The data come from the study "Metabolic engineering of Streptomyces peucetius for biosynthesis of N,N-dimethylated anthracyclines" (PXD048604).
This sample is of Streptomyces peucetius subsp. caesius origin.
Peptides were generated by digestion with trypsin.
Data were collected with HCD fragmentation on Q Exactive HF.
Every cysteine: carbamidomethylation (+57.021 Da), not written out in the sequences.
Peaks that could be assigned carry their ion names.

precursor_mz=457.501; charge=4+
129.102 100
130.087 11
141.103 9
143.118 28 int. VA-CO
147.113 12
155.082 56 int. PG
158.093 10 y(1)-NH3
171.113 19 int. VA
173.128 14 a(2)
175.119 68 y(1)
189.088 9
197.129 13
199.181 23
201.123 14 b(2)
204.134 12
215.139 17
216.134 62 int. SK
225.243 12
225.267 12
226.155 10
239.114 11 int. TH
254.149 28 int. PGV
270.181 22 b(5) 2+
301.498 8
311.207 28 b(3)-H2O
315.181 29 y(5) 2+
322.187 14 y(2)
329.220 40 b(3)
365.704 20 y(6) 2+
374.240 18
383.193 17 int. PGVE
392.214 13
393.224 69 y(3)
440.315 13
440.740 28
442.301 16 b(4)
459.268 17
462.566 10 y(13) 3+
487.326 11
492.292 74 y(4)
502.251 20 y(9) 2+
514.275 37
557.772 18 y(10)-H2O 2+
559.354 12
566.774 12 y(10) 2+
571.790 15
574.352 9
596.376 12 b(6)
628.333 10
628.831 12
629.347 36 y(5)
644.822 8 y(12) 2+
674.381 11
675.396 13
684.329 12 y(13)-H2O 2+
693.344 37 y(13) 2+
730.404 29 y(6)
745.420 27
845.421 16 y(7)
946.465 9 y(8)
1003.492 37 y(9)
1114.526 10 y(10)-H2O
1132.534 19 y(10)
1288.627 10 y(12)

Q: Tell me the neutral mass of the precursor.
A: 1825.975 Da = 4 × (m/z − 1.00728).

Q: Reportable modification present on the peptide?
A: No, none.

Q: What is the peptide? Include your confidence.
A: ISKIPGVEGTDTHVAFR
Chance of being right: 0.99

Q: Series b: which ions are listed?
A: b2, b3, b4, b5 and b6.

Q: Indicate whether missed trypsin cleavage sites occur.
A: 1 missed, following K3.

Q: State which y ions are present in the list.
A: y1, y2, y3, y4, y5, y6, y7, y8, y9, y10, y12 and y13.

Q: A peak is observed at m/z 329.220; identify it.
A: Ion b(3) is the peak at m/z 329.220: the first 3 residues (ISK), charge 1+.